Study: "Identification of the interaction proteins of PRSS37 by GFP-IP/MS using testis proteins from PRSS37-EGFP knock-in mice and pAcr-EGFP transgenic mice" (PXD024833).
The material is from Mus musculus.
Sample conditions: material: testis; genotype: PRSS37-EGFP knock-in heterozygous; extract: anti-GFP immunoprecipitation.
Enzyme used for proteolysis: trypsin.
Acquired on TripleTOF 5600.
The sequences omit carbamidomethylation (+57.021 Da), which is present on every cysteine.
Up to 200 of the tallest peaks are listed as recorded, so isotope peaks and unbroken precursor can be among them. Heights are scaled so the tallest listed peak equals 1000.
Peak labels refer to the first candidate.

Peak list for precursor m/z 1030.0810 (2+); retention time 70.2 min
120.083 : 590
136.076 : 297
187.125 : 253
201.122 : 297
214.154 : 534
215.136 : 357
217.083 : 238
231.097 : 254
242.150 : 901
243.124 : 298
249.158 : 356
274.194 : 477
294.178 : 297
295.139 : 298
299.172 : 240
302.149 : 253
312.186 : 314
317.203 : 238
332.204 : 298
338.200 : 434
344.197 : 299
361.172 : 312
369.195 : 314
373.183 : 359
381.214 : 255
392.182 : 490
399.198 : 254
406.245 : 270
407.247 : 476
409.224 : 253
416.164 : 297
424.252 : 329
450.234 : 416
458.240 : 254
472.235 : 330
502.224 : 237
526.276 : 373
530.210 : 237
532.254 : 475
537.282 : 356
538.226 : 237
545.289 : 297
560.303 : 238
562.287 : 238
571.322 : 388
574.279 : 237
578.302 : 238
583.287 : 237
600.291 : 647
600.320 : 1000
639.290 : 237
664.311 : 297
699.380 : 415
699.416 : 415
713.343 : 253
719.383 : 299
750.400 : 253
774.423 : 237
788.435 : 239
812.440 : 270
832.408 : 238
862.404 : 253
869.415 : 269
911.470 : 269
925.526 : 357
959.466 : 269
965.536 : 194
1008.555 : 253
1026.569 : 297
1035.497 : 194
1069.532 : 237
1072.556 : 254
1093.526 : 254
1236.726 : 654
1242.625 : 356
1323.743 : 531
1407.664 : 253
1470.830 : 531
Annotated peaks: y7 (600.320), y8 (699.380), y13 (1236.726), y14 (1323.743), y15 (1470.830), b2 (242.150), y7-NH3 (583.287), b4-H2O (424.252), b5-H2O (571.322), b6-NH3 (719.383), a2 (214.154), Imm-F (120.083)
Putative peptide: QIISFFSPLTILVGPNGAGK
ID confidence: 0.90
PTMs: none | Theoretical neutral mass: 2058.1514 Da | Matched intensity: 25% | Backbone bonds with an ion: 6 of 19 | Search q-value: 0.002 | Protein match: DNA repair protein RAD50 (Rad50, P70388) | Species: Mus musculus | Precursor neutral mass: 2058.147 Da